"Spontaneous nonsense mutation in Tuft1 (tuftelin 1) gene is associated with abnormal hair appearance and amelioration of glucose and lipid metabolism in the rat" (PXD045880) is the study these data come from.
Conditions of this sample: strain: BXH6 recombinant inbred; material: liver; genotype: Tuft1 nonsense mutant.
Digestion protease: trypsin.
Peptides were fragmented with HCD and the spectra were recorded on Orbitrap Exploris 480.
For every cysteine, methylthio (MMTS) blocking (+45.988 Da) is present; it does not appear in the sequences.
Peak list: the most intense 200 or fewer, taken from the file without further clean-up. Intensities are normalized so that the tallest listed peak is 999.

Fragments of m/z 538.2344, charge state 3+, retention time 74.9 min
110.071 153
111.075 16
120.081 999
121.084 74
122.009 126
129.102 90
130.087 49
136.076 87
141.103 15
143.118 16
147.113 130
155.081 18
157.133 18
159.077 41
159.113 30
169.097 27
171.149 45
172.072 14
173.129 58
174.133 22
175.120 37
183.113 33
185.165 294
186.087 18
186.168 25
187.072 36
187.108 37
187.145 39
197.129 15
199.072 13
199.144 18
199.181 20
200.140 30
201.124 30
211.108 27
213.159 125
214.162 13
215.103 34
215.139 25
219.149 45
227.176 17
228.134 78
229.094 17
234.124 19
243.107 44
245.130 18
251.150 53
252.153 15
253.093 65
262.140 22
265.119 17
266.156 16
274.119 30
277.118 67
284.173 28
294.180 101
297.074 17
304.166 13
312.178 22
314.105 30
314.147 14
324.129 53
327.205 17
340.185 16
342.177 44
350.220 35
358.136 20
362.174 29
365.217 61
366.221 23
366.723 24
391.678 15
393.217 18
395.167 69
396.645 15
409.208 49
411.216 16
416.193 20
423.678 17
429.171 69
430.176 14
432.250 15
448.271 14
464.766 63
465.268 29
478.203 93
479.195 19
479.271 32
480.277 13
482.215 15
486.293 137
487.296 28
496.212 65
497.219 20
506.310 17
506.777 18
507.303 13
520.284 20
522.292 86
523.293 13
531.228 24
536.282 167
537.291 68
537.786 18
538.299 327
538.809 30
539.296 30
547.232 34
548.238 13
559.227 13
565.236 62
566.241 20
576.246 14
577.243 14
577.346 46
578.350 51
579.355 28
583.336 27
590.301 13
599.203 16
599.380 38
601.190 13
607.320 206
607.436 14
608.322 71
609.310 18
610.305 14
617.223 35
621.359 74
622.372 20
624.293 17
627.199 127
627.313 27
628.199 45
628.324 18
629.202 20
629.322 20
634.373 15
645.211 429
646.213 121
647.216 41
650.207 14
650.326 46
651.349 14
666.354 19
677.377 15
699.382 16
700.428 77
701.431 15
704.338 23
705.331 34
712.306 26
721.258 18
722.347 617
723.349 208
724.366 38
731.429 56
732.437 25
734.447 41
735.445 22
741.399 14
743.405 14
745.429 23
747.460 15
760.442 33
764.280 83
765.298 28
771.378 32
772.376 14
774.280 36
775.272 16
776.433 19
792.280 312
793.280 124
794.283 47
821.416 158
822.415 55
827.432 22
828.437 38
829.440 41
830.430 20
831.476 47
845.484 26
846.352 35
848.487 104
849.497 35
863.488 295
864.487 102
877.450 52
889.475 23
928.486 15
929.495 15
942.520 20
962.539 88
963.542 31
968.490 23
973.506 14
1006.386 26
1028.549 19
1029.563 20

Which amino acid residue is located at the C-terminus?
Lysine (K).

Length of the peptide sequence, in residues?
15 residues in total.

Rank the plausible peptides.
{"HDAATCFVDAGNAFK": 0.99}

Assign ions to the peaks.
120.08 → imm(F)
722.35 → y7
645.21 → b6
792.28 → b7
723.35 → y7 13C
607.32 → y6
536.28 → y5
821.42 → y8
110.07 → imm(H)
147.11 → y1
627.20 → b6-H2O
793.28 → b7 13C
646.21 → b6 13C
294.18 → y2
478.20 → b5-H2O
129.10 → y1-H2O
764.28 → a7
121.08 → imm(F) 13C
608.32 → y6 13C
395.17 → b4
496.21 → b5
253.09 → b2
365.22 → y3
822.42 → y8 13C
324.13 → b3
130.09 → y1-NH3
794.28 → b7 13C2
628.20 → b6-H2O 13C
243.11 → int AGN
159.08 → int DA-CO
647.22 → b6 13C2
187.11 → int VD-CO
187.07 → int DA
215.10 → int VD
183.11 → y3^2
314.11 → b6-H2O^2
366.22 → y3 13C
968.49 → y9
704.34 → y7-H2O
358.14 → int DAGN
629.20 → b6-H2O 13C2
497.22 → b5 13C
186.09 → int NA
297.07 → int CF
111.08 → imm(H) 13C
396.65 → b7^2
314.15 → int AGNA
172.07 → int GN
304.17 → y6^2
Probably mixed in: LNNLVLFDK [z=2] - b2 228.13, y2 262.14, b3 342.18, y3 409.21, y4 522.29, y5 621.36, y6 734.45, y7 848.49